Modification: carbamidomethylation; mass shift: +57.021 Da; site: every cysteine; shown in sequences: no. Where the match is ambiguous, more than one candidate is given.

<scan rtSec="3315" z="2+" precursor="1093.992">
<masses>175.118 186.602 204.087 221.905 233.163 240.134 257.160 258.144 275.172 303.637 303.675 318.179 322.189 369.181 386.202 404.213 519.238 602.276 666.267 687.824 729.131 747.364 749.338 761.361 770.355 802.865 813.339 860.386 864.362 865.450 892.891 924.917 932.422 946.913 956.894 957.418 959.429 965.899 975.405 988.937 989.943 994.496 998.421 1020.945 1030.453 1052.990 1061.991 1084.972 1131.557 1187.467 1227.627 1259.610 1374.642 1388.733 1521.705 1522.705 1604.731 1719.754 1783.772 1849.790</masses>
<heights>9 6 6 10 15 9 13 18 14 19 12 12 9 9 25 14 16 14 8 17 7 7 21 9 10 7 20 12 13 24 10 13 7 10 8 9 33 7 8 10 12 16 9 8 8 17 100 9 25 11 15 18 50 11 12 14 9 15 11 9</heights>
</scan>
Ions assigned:
275.172  y2
404.213  y3
519.238  y4
666.267  y5
813.339  y6
318.179  b3
865.450  b7
994.496  b8
1131.557  b9
1259.610  b10
1374.642  b11
687.824  b11^2+
1521.705  b12
761.361  b12^2+
1783.772  b14
956.894  b15^2+
1020.945  b16^2+
257.160  y2-H2O
258.144  y2-NH3
386.202  y3-H2O
602.276  y5-CH4SO
233.163  a2
1061.991  parent-CH4SO^2+
1084.972  parent-H2O^2+
1522.705  b12 isotope
Interpretation: FLGLYRDEHQDFM[+15.9949]DEQK
How sure: 99%
Not ruled out: none
Modified residues: oxidation on M13; Intensity explained: 56%; Cleavages seen: 11 of 16; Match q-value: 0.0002; From protein: Small ribosomal subunit protein mS33 (MRPS33, Q9Y291); Neutral mass: 2185.969 Da; Order not shown by the fragments: F1-G3, L4-D7

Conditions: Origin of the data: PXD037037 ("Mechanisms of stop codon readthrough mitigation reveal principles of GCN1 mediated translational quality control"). The study covers Caenorhabditis elegans and Homo sapiens. Proteins were digested with trypsin. For these measurements the instrument was Q Exactive HF and fragmentation was done by HCD.